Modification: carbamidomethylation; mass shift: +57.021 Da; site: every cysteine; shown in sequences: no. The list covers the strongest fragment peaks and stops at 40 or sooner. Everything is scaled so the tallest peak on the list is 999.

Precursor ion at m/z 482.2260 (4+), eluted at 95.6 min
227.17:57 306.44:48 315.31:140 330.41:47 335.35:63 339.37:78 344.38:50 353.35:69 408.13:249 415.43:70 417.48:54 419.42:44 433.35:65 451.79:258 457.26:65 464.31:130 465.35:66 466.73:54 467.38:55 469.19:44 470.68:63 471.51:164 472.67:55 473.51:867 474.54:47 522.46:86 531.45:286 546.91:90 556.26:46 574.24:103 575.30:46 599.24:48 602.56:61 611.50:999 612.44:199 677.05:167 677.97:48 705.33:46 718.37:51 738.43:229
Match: CKPSTMCEVIHGFGFR
Conf.: high, 90%
Mods: only the fixed ones; Elemental formula: C83H128N24O23S3; Calculated mass: 1924.8746 Da; Precursor error: +0.1 ppm; Bond coverage: 5 of 15; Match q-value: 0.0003; Measured neutral mass: 1924.875 Da
Marked peaks: y8++ 466.73; y9++ 531.45; y10++ 611.50; y10+++ 408.13; y11++ 677.05; y11+++ 451.79; b4 473.51; b5 574.24; b6 705.33; y9-H2O++ 522.46; b5-H2O 556.26; b4 13C 474.54; b5 13C 575.30

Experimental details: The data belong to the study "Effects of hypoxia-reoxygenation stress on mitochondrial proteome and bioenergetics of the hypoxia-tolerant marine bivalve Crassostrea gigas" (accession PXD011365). Derived from Magallana gigas. Sample conditions: material: gill mitochondria; extract: phosphoprotein-enriched mitochondrial proteins. Proteins were proteolysed with trypsin. Fragmentation by CID. Low-resolution MS/MS; allow 0.5 m/z on fragment masses.